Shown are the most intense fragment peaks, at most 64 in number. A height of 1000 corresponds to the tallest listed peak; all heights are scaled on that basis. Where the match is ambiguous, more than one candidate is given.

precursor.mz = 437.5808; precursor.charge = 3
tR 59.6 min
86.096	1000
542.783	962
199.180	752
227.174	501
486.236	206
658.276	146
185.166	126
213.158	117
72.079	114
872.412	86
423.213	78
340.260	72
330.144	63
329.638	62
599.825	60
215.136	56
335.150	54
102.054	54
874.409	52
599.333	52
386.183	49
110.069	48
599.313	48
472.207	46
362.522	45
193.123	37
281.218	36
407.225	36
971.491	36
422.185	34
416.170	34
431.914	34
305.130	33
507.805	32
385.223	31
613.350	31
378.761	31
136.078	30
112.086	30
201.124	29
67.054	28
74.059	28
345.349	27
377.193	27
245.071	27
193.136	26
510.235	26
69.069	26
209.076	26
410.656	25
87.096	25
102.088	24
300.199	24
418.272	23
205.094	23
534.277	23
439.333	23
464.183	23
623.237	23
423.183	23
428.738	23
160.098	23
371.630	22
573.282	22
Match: LLLVTLGEHGCR
Est. probability: 99%
Alternatives: none
PTMs: none
Monoisotopic mass: 1309.7176 Da
Precursor mass error: +2.2 ppm
Cleavages seen: 8 of 11
Ion assignments: 72.08 (immonium V) | 74.06 (immonium T) | 86.10 (immonium L/I) | 102.05 (immonium E) | 110.07 (immonium H) | 112.09 (immonium R-NH3) | 199.18 (a2) | 201.12 (internal VT) | 227.17 (b2) | 329.64 (y6++) | 335.15 (y3) | 340.26 (b3) | 386.18 (y7++) | 439.33 (b4) | 472.21 (y4) | 486.24 (y9++) | 534.28 (y10-NH3++) | 542.78 (y10++) | 599.33 (y11++) | 658.28 (y6) | 872.41 (y8) | 971.49 (y9)

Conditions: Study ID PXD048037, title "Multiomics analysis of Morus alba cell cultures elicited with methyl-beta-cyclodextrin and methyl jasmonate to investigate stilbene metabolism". The specimen is from Morus alba. Recorded for this sample: material: suspension culture cells; extract: total protein, phenol extraction, tryptic digest; time: 72 h. Peptides were produced with trypsin as the protease. Acquired on 6550 iFunnel Q-TOF LC/MS with CID.